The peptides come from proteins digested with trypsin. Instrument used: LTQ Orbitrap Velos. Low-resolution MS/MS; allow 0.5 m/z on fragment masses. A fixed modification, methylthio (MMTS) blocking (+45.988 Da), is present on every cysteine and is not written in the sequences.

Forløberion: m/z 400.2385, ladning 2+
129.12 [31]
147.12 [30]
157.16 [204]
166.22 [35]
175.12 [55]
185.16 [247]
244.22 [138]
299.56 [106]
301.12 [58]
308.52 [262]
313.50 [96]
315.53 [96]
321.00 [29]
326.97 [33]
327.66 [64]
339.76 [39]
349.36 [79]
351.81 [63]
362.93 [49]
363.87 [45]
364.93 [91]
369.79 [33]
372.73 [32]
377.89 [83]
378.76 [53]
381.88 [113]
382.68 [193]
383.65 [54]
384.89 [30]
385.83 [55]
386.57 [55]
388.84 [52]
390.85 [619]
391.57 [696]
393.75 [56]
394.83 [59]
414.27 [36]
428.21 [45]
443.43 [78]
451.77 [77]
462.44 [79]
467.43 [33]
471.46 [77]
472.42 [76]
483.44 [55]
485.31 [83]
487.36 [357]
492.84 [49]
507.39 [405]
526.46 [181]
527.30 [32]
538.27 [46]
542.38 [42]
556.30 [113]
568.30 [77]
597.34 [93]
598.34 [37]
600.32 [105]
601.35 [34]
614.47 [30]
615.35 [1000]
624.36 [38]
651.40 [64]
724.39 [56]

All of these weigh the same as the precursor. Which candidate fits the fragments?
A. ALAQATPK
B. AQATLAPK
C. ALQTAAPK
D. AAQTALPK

C, peptide ALQTAAPK. Matched b and y fragment ions: 7 for A, 9 for B, 13 for C and 6 for D.

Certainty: 99%
Fragment ions:
y1-H2O	129.12
y1	147.12
a2	157.16
b2	185.16
y2	244.22
y6^2	308.52
y7^2	364.93
prec-H2O^2	391.57
b4	414.27
b5	485.31
y5	487.36
b6-H2O	538.27
b6	556.30
y6-H2O	597.34
y6	615.35